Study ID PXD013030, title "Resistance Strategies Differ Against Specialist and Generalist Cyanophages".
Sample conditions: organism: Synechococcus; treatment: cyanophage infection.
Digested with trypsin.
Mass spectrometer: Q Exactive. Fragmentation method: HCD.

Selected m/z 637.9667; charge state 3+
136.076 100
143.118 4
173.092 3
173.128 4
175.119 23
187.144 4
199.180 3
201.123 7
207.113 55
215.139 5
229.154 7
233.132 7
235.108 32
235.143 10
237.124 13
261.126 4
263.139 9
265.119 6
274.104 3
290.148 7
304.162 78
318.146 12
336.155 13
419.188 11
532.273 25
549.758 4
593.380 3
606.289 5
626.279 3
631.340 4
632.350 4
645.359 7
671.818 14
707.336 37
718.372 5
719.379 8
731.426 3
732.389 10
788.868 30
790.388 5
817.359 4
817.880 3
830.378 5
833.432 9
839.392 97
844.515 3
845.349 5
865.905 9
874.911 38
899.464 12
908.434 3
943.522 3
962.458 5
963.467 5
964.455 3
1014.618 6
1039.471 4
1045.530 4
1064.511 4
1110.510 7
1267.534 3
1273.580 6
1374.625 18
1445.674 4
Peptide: YATYAMLAGDTSILDER with a sodium ion in place of a proton (+21.982 Da) (unlocalised)
Chance of being right: 90%
Assignments: {"175.119": "y1 +R", "304.162": "y2 +E", "419.188": "y3 +D", "532.273": "y4 +L", "645.359": "y5 +I", "732.389": "y6 +S", "833.432": "y7 +T", "549.758": "y10(2+) +AGD(+21.98)", "671.818": "y12(2+) +ML", "707.336": "y13(2+) +A", "788.868": "y14(2+) +Y", "839.392": "y15(2+) +T", "874.911": "y16(2+) +A", "235.108": "b2 +YA", "336.155": "b3 +T", "1267.534": "b12", "865.905": "y16-H2O(2+)", "318.146": "b3-H2O", "207.113": "a2", "173.092": "internal AT", "173.128": "internal SI-CO", "201.123": "internal SI", "237.124": "internal TY-CO", "265.119": "internal TY", "136.076": "imm. Y"}